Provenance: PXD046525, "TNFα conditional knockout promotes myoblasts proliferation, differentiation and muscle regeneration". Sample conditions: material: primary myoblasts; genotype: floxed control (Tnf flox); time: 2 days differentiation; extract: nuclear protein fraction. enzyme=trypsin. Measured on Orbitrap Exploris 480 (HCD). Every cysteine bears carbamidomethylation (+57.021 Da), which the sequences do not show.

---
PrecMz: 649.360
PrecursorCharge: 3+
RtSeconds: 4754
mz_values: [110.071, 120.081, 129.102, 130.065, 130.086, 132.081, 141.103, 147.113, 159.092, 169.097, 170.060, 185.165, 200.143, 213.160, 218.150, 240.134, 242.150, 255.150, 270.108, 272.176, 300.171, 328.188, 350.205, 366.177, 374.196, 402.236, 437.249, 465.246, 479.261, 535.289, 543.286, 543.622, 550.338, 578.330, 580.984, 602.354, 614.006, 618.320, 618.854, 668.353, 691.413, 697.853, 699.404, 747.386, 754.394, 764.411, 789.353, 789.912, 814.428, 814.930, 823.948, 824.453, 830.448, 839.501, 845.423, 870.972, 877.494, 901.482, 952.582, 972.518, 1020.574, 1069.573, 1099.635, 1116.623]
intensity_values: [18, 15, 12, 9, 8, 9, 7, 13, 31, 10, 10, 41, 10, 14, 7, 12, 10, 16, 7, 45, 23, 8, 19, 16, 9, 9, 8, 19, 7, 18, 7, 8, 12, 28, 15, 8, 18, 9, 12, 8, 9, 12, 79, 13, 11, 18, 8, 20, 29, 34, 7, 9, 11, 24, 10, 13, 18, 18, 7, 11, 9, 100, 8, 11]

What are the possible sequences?
WLVIDHIPAAMPTVTGPK 99%

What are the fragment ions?
147.11: y1; 402.24: y4; 602.35: y6; 699.40: y7; 350.21: y7++; 830.45: y8; 901.48: y9; 972.52: y10; 1069.57: y11; 535.29: y11++; 823.95: y16++; 300.17: b2; 764.41: b6; 877.49: b7; 1116.62: b10; 129.10: y1-H2O; 130.09: y1-NH3; 242.15: y5-H2O++; 272.18: a2; 141.10: internal PA-CO; 169.10: internal PA; 185.17: internal LV-CO; 213.16: internal LV; 240.13: internal PAA; 328.19: internal VID; 366.18: internal IDH; 465.25: internal VIDH; 479.26: internal IDHI; 110.07: Imm-H; 159.09: Imm-W; 824.45: y16++ M+1

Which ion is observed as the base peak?
The ion observed at m/z 1069.573 is y11. It represents the last 11 residues (PAAMPTVTGPK), charge 1+.

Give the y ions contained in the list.
y1, y4, y6, y7, y8, y9, y10, y11 and y16.